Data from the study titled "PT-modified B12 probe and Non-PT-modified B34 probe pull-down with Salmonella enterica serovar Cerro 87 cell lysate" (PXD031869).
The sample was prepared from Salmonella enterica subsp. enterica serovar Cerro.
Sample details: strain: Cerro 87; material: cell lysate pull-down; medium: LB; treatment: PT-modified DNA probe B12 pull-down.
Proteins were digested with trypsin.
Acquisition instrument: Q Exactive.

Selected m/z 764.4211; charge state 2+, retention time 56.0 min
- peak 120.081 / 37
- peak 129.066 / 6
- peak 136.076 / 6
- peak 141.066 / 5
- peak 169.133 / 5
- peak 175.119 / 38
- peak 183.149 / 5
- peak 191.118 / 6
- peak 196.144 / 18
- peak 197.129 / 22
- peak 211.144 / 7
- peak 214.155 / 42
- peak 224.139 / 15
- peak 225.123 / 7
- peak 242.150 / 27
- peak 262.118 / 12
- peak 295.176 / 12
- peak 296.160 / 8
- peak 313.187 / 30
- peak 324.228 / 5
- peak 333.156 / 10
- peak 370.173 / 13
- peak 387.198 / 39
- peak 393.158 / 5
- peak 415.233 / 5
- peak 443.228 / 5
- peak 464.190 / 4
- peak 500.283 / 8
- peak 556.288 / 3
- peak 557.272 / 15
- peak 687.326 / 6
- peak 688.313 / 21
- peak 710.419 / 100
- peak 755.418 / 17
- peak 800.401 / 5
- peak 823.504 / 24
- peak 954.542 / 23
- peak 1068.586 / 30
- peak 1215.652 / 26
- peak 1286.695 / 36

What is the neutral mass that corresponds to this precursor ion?
Take the m/z, subtract 1.00728, multiply what remains by 2, and you get 1526.828 Da.

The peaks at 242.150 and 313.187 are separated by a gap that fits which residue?
The gap comes to 71.037. The residue that fits is alanine (A), residue mass 71.037.

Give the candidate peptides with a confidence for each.
QLAFNMLPLLPDR (confidence 99%)

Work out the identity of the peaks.
175.119 y_1, 387.198 y_3, 500.283 y_4, 710.419 y_6, 823.504 y_7, 954.542 y_8, 1068.586 y_9, 1215.652 y_10, 1286.695 y_11, 242.150 b_2, 313.187 b_3, 370.173 y_3-NH3, 224.139 b_2-H2O, 225.123 b_2-NH3, 295.176 b_3-H2O, 296.160 b_3-NH3, 443.228 b_4-NH3, 556.288 b_5-H2O, 557.272 b_5-NH3, 687.326 b_6-H2O, 688.313 b_6-NH3, 214.155 a_2, 755.418 precursor-H2O 2+, 183.149 int. LP-CO, 211.144 int. LP, 262.118 int. FN, 324.228 int. LPL, 333.156 int. AFN, 393.158 int. FNM, 120.081 imm F

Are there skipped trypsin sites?
Count: 0.

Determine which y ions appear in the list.
y1, y3, y4, y6, y7, y8, y9, y10 and y11.